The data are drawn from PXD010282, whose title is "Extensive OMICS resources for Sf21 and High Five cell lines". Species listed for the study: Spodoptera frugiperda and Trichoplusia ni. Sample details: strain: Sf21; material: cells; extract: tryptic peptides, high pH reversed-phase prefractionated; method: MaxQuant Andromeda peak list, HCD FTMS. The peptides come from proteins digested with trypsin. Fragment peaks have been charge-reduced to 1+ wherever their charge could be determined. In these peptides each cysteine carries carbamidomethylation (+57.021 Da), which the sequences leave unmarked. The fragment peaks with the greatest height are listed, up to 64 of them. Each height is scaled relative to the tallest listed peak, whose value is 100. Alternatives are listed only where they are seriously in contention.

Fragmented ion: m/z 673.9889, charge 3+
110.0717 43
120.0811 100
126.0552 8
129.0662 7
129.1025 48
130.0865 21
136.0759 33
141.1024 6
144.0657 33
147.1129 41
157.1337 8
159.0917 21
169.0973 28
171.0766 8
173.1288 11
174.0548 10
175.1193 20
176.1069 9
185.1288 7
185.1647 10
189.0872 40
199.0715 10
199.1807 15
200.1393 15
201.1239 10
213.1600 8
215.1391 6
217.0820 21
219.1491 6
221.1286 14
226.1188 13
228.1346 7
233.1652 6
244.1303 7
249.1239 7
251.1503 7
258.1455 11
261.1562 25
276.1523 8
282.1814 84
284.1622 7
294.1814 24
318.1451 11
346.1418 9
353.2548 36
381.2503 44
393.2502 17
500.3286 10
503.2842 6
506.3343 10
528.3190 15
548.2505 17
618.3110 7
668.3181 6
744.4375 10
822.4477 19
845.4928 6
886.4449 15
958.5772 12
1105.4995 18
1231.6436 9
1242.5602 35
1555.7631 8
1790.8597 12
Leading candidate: DTFTSLIHGSDDIDEINK - strong
Mods: none; Bond coverage: 8 of 17; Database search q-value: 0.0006; Organism: Spodoptera frugiperda; Stretches of unproven order: D1-T2, F3-T4, S5-I7, G9-I13, E15-I16
Assignments:
y(1)	147.1129
y(2)	261.1562
y(4)	503.2842
y(5)	618.3110
y(10)	1105.4995
y(11)	1242.5602
y(14)	1555.7631
b(2)	217.0820
y(1)-H2O	129.1025
y(1)-NH3	130.0865
y(2)-NH3	244.1303
b(2)-H2O	199.0715
b(3)-H2O	346.1418
a(2)	189.0872
precursor-NH3+++	668.3181
Imm-H	110.0717
Imm-F	120.0811